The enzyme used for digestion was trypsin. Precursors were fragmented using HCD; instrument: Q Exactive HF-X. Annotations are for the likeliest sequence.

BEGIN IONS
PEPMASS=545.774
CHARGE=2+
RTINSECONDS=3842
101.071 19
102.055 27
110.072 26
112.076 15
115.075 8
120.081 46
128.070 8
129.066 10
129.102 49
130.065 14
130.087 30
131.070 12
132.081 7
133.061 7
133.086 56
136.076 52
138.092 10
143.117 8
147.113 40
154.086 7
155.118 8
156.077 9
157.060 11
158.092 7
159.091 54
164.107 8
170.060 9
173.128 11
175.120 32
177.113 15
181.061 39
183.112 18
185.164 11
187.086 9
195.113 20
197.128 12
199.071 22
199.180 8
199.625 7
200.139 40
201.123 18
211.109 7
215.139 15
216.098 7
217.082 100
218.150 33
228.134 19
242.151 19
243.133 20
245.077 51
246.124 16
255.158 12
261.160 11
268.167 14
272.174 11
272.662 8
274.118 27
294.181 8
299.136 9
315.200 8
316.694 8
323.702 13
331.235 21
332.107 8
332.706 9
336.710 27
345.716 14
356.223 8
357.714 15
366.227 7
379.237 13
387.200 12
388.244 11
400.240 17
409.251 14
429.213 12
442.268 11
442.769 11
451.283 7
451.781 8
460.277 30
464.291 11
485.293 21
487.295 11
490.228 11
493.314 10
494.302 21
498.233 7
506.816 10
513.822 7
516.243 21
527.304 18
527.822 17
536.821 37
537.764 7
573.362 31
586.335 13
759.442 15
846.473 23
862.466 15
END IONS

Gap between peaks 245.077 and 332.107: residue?
The interval measures 87.030 and matches serine (S), residue mass 87.032.

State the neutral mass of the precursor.
1089.533 Da, the result of (m/z minus 1.00728) times 2.

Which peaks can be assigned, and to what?
102.055 imm(E) | 129.102 y1-18 | 130.087 y1-17 | 147.113 y1 | 159.091 imm(W) | 200.139 y2-18 | 201.123 y2-17 | 217.082 a2 | 218.150 y2 | 245.077 b2 | 331.235 y3 | 332.107 b3 | 387.200 SWI internal | 429.213 WIE internal | 442.268 y4-18 | 460.277 y4 | 516.243 ESWI internal | 573.362 y5 | 759.442 y6 | 846.473 y7

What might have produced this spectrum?
DESWIEIAK
Probability: 99%

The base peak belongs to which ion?
Assignment for m/z 217.082: a2, i.e. the first 2 residues (DE), charge 1+, minus CO.

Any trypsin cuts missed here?
No.

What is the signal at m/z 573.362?
m/z: 573.362 | Ion: y5 | Description: the last 5 residues (IEIAK), charge 1+

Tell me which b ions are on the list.
b2 and b3.